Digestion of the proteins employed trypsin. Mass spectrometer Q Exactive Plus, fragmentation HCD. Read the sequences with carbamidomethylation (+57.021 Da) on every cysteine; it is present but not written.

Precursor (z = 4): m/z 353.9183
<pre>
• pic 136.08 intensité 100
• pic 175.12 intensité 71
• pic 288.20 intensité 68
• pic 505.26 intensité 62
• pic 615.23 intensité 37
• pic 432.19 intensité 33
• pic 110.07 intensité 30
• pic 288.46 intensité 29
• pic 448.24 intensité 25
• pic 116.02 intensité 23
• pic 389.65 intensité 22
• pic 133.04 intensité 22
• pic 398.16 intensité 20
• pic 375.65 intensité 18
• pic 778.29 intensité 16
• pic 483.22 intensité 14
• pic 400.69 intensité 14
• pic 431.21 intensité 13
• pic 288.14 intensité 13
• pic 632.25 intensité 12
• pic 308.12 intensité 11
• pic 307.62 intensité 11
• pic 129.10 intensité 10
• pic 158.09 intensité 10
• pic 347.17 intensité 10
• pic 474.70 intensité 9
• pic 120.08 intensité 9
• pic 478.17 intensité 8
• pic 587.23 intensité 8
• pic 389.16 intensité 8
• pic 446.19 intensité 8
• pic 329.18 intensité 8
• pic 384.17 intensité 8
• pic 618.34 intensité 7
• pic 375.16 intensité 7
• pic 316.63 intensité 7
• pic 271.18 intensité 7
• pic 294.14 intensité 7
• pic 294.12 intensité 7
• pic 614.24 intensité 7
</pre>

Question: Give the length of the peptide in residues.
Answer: The peptide is 11 residues long.

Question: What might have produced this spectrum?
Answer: QNDHHYIGCIR
Conf.: 0.99

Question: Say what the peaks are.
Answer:
immonium Y	136.08
y1	175.12
y2	288.20
y4	505.26
b5-17	615.23
immonium H	110.07
y3	448.24
b6-17^2+	389.65
immonium C(cam)	133.04
b6^2+	398.16
b6-17	778.29
b8^2+	483.22
y3-17	431.21
b5	632.25
b5-17^2+	308.12
b5-18^2+	307.62
y1-17	158.09
b8-17^2+	474.70
b4-17	478.17
b6-18^2+	389.16
b7-17^2+	446.19
y5	618.34
b5^2+	316.63
y2-17	271.18
b5-18	614.24